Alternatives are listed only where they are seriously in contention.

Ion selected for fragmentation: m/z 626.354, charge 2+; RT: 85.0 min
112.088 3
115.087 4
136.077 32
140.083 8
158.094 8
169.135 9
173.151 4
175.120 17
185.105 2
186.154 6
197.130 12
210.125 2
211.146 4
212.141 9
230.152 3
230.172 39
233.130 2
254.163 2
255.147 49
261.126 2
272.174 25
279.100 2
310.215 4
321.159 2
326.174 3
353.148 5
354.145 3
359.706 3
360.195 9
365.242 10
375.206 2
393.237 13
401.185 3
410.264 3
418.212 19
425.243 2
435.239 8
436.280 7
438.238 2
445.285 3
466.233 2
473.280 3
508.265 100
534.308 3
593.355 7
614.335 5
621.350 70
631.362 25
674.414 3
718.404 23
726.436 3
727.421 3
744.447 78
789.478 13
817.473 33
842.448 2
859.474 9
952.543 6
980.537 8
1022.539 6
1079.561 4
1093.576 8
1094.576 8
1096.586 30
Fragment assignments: 175.120: y1 +R | 272.174: y2 +P | 435.239: y3 +Y | 534.308: y4 +V | 631.362: y5 +P | 744.447: y6 +L | 859.474: y7 +D | 393.237: b1 +(+229.16)-Y | 508.265: b2 +D | 621.350: b3 +L | 718.404: b4 +P | 817.473: b5 +V | 980.537: b6 +Y | 158.094: y1-NH3 | 254.163: y2-H2O | 255.147: y2-NH3 | 418.212: y3-NH3 | 614.335: y5-NH3 | 727.421: y6-NH3 | 842.448: y7-NH3 | 365.242: a1 | 593.355: a3 | 789.478: a5 | 952.543: a6 | 169.135: internal PV-CO | 197.130: internal PV | 211.146: internal LP | 233.130: internal YP-CO | 261.126: internal YP | 310.215: internal LPV | 326.174: internal DLP | 360.195: internal PVY | 425.243: internal DLPV | 473.280: internal LPVY | 112.088: imm(R-NH3) | 136.077: imm(Y) | 230.172: intact tag
Interpretation: (+229.16)-YDLPVYPR - near certain, 99%
Modified residues: a TMT 6/10/11-plex tag on the N-terminus
Elemental formula: C57[13C]4H91N12[15N]O15
Intensity explained: 83%
Protein match: FAD linked oxidase domain protein (Dhaf_4518, B8FWM1)
Location: 64-71

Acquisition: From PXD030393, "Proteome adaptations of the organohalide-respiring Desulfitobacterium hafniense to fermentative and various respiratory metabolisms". The specimen is from Desulfitobacterium hafniense DCB-2. The sample: strain: DCB-2; material: cells; extract: OFF-Gel peptide fraction; fraction: 06. Digestion was done with trypsin. Acquisition details: instrument Orbitrap Fusion Lumos, fragmentation HCD.